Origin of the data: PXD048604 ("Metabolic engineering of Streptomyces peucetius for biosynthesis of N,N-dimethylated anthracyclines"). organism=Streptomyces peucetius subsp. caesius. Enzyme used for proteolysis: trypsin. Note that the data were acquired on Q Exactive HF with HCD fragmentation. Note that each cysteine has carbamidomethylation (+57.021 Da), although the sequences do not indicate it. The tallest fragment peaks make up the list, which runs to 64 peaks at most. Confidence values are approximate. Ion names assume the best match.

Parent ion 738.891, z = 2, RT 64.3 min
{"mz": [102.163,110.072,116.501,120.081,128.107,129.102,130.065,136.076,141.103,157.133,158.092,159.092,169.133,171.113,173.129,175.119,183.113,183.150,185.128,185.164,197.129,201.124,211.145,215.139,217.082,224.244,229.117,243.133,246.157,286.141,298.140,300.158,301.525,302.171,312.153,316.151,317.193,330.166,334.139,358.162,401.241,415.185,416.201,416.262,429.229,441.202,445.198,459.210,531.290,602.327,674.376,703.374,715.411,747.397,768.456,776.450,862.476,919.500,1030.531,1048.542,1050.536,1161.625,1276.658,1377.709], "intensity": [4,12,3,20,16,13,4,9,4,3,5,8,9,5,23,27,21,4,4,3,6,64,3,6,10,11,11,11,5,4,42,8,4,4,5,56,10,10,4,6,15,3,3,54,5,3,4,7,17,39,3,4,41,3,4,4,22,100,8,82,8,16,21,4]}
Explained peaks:
  175.119 y1 +R
  246.157 y2 +A
  317.193 y3 +A
  416.262 y4 +V
  531.290 y5 +D
  602.327 y6 +A
  715.411 y7 +L
  862.476 y8 +F
  919.500 y9 +G
  1048.542 y10 +E
  1161.625 y11 +I
  1276.658 y12 +D
  1377.709 y13 +T
  201.124 b2 +VT
  316.151 b3 +D
  158.092 y1-NH3
  1030.531 y10-H2O
  183.113 b2-H2O
  298.140 b3-H2O
  173.129 a2
  157.133 internal LA-CO
  171.113 internal VA
  185.128 internal LA
  215.139 internal IE-CO
  217.082 internal TD
  229.117 internal DI
  243.133 internal IE
  286.141 internal ADV
  300.158 internal IEG
  312.153 internal TDI-H2O
  330.166 internal TDI
  334.139 internal EGF
  358.162 internal DIE
  415.185 internal DIEG
  459.210 internal TDIE
  120.081 immonium F
Peptide: VTDIEGFLADVAAR
Match confidence: firm
Chemical formula: C65H105N17O22 | Bond coverage: 13 of 13 | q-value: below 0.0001 | Residues whose order the peaks leave open: none